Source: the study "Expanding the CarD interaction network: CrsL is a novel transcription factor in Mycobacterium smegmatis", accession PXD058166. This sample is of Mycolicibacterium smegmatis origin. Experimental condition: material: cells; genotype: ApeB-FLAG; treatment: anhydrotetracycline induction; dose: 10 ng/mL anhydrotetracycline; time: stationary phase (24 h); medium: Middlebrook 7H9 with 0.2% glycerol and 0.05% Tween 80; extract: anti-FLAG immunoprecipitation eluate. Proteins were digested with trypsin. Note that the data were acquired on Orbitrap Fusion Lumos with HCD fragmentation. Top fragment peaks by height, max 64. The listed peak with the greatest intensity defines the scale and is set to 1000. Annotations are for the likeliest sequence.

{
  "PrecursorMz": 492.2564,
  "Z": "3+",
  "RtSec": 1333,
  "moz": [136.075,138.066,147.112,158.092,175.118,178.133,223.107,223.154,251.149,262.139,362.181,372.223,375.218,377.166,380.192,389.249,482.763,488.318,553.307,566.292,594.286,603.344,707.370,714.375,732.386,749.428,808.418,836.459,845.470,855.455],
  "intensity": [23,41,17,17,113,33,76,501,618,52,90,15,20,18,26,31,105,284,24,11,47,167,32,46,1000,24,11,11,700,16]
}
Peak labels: 223.11 is a2, 749.43 is y7, 553.31 is y5, 136.08 is imm. Y, 375.22 is y7++, 147.11 is y1, 836.46 is y8
Assignment: SYSLTSSPVTAHPK
Match confidence: 90%
Molecular formula: C65H103N17O22 | Precursor error: +0.7 ppm | Intensity explained: 5% | Cleavages seen: 4 of 13 | Organism: Mycolicibacterium smegmatis | Measured neutral mass: 1473.747 Da | Order not shown by the fragments: S1-S6, P8-V9, T10-P13
Looks chimeric with: HLEDVLTR, charge 2, m/z 491.77; its peaks: 175.12 is y1, 251.15 is b2, 380.19 is b3, 389.25 is y3, 488.32 is y4, 594.29 is b5, 603.34 is y5, 707.37 is b6, 732.39 is y6, 808.42 is b7, 845.47 is y7